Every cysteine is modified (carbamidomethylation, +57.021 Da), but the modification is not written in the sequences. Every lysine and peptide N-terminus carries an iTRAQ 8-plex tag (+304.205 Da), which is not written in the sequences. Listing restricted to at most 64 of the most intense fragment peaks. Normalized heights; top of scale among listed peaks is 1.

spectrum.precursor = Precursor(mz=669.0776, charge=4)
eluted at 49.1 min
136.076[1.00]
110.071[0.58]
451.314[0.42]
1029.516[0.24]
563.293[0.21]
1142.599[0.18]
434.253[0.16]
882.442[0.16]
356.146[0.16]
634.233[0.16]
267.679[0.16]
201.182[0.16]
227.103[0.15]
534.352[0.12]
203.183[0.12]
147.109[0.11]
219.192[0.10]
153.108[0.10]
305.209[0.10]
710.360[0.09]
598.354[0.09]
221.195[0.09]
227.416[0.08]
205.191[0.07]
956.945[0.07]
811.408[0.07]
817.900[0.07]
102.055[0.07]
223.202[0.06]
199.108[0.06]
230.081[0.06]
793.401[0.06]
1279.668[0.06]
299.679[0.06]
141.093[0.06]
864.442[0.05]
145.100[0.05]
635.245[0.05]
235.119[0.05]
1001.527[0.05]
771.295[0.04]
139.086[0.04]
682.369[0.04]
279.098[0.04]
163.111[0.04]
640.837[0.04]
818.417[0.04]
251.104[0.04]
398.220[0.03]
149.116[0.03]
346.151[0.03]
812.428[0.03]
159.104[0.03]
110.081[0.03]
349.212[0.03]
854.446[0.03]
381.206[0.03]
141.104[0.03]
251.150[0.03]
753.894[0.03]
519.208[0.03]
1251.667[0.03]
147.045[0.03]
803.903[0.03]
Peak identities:
ion	m/z
y1	451.314
y2	598.354
y2(2+)	299.679
y3(2+)	381.206
b1	434.253
b2	563.293
b3	710.360
b4	811.408
b5	882.442
b6	1029.516
b7	1142.599
b8	1279.668
b11(2+)	817.900
b13(2+)	956.945
y2-CH4SO	534.352
y2-CH4SO(2+)	267.679
y3-CH4SO(2+)	349.212
b4-H2O	793.401
b5-H2O	864.442
a3	682.369
a5	854.446
a8	1251.667
int(PE-CO)	199.108
int(PE)	227.103
int(HP)	235.119
int(LH)	251.150
int(YD)	279.098
int(PEE)	356.146
int(FLH)	398.220
int(PEEY)	519.208
int(PEEYD)	634.233
imm E	102.055
imm H	110.071
imm Y	136.076
tag ion	305.209
Possible peptides:
  EEFTAFLHPEEYDYM[Oxidation]K 99%
Modifications: oxidation on M15 | Cleavages seen: 12 of 15 | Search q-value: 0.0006 | Precursor neutral mass: 2672.281 Da | Stretches of unproven order: P9-E11, Y12-D13

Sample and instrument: Source species: Capra hircus. For digestion, trypsin was used. Data acquired on Q Exactive HF.